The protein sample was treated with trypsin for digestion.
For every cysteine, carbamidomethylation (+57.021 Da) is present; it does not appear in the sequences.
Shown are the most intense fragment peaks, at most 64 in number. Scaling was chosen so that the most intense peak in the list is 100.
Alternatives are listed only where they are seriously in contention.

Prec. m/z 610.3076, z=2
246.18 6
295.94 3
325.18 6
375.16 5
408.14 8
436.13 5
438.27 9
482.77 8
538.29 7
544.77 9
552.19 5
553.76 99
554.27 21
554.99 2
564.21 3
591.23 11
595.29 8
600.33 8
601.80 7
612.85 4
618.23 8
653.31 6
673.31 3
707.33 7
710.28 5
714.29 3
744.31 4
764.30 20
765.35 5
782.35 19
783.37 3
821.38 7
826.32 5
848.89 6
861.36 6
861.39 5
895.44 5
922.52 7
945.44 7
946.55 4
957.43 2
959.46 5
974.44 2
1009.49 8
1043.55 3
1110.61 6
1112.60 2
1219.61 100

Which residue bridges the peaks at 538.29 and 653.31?
The gap amounts to 115.02; the matching residue is aspartate (D) at residue mass 115.03.

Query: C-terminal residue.
The residue is lysine (K).

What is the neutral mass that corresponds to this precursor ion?
A neutral mass of 1218.601 Da follows from (m/z − 1.00728) × 2.

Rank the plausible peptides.
1. LPNLEDYEVK, 0.99

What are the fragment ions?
[(1219.61, "prec"), (553.76, "y9++"), (782.35, "y6"), (438.27, "b4"), (544.77, "y9-H2O++"), (1009.49, "y8"), (408.14, "int. EDY"), (538.29, "y4"), (601.80, "prec-NH3++"), (325.18, "b3"), (246.18, "y2"), (653.31, "y5"), (895.44, "y7"), (957.43, "b8-NH3"), (974.44, "b8")]

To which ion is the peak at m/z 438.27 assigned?
The identity of the m/z 438.27 peak is b4: the first 4 residues (LPNL), charge 1+.